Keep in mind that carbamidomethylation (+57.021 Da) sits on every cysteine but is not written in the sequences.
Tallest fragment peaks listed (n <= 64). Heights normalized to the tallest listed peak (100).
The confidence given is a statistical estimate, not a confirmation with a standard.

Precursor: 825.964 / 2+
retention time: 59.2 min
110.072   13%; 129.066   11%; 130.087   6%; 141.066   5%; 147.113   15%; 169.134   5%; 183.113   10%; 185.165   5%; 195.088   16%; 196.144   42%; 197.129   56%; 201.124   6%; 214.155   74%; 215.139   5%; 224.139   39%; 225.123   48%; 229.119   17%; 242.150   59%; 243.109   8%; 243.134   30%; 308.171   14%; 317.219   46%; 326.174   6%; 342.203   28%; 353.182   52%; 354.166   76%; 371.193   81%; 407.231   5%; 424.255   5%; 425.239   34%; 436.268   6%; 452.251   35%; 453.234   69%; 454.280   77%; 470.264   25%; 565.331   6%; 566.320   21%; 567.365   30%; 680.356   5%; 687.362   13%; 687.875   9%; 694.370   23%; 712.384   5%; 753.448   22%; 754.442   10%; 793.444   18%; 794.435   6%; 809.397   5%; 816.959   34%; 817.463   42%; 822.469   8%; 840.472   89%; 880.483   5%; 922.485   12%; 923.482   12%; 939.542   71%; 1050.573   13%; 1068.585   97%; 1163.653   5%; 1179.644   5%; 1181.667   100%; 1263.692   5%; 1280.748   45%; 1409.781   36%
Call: QLEVLEVSWLHGLK - confident, 99%
Molecular formula: C77H123N19O21
Theoretical neutral mass: 1649.9141 Da
Explained intensity: 86%
Protein match: Leucine-rich alpha-2-glycoprotein (LRG1, P02750)
Position in protein: 151-164
Protein's organism: Homo sapiens
Measured neutral mass: 1649.913 Da
Ions assigned:
- 110.072: imm(H)
- 130.087: y1-NH3
- 147.113: y1
- 195.088: int HG
- 201.124: int EV-CO
- 214.155: a2
- 215.139: int LE-CO
- 224.139: b2-H2O
- 225.123: b2-NH3
- 229.119: int EV
- 242.150: b2
- 243.134: int LE
- 308.171: int LHG
- 317.219: y3
- 342.203: int LEV
- 353.182: b3-H2O
- 354.166: b3-NH3
- 371.193: b3
- 436.268: y4-H2O
- 452.251: b4-H2O
- 453.234: b4-NH3
- 454.280: y4
- 470.264: b4
- 565.331: b5-H2O
- 566.320: b5-NH3
- 567.365: y5
- 687.362: b12-H2O++
- 694.370: b6-H2O
- 712.384: b6
- 753.448: y6
- 793.444: b7-H2O
- 794.435: b7-NH3
- 816.959: precursor-H2O++
- 817.463: precursor-NH3++
- 822.469: y7-H2O
- 840.472: y7
- 880.483: b8-H2O
- 939.542: y8
- 1050.573: y9-H2O
- 1068.585: y9
- 1163.653: y10-H2O
- 1179.644: b10-H2O
- 1181.667: y10
- 1280.748: y11
- 1409.781: y12

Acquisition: The sample was sourced from Homo sapiens. Fragmentation method: HCD.